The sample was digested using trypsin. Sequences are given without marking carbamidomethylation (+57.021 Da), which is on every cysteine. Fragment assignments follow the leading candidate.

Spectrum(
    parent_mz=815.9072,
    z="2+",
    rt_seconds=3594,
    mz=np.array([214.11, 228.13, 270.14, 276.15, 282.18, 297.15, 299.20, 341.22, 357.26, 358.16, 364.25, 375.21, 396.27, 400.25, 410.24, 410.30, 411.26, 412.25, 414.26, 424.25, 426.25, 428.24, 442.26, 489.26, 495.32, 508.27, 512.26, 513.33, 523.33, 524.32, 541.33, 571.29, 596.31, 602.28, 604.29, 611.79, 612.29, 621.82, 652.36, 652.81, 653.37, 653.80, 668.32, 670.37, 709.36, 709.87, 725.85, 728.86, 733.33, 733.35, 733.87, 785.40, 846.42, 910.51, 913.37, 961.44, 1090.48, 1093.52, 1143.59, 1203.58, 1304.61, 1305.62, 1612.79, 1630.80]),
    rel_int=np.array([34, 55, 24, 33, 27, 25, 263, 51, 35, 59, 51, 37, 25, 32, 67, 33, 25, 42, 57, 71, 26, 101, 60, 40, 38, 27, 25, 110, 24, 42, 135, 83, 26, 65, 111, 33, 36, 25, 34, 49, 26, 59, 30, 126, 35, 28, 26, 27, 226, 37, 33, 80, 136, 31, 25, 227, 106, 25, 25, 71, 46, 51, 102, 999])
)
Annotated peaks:
y2: 276.15
y3: 375.21
y4: 489.26
y5: 604.29
y6: 733.33
y7: 846.42
y8: 961.44
y9: 1090.48
y10: 1203.58
y10^2: 602.28
y11: 1304.61
y11^2: 652.81
y12^2: 709.36
b5: 428.24
b6: 541.33
b7: 670.37
b8: 785.40
y13-18^2: 728.86
b5-18: 410.24
b6-18: 523.33
b7-18: 652.36
a5: 400.25
precursor: 1630.80
int. LED: 358.16
y11 13C: 1305.62
Leading candidate: VGGITLEDIEDNVEK
Probability correct: 0.99
Chemical formula: C69H115N17O28 | Calculated mass: 1629.8097 Da | Precursor mass error: -6.1 ppm | Cleavages seen: 11 of 14 | Neutral mass: 1629.800 Da | Order taken from the database: V1-G3, E14-K15